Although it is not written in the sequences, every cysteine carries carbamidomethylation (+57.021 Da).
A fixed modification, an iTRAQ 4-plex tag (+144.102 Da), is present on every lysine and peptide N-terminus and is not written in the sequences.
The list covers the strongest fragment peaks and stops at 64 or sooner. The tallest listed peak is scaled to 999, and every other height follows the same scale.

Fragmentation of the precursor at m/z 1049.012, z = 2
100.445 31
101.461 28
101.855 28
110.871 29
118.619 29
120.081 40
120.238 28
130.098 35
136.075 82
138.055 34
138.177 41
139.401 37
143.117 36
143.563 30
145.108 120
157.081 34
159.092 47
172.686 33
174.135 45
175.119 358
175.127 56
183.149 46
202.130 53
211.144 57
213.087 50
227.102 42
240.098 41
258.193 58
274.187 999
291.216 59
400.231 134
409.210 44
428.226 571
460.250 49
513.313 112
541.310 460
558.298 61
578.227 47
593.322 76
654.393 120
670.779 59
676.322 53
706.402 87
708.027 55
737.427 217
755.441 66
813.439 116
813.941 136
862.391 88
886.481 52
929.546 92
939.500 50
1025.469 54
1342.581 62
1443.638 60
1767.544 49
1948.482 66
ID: GPELLTMW[Oxidation]FGESEAN[Deamidated]VR
How sure: 75%
Other candidates: GPELLTM[Oxidation]WFGESEAN[Deamidated]VR, probability 20%
Localization is not certain.
Protein: Transitional endoplasmic reticulum ATPase (Vcp, Q01853)
Annotation under the best match: 120.081 (F immonium) | 145.108 (intact tag) | 159.092 (W immonium) | 174.135 (a1+) | 175.119 (y1+) | 202.130 (b1+) | 227.102 (internal-PE) | 274.187 (y2+) | 400.231 (a3+) | 428.226 (b3+) | 460.250 (y4+) | 513.313 (a4+) | 541.310 (b4+) | 654.393 (b5+) | 676.322 (y6+) | 737.427 (b6-H2O+) | 755.441 (b6+) | 862.391 (y8+) | 886.481 (b7+) | 1342.581 (y11+)

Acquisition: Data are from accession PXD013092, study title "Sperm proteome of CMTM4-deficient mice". Sample source (organism): Mus musculus. Sample details: material: sperm; itraq mix: Cmtm4 knockout and wild type. Protease: trypsin. Source instrument: Q Exactive.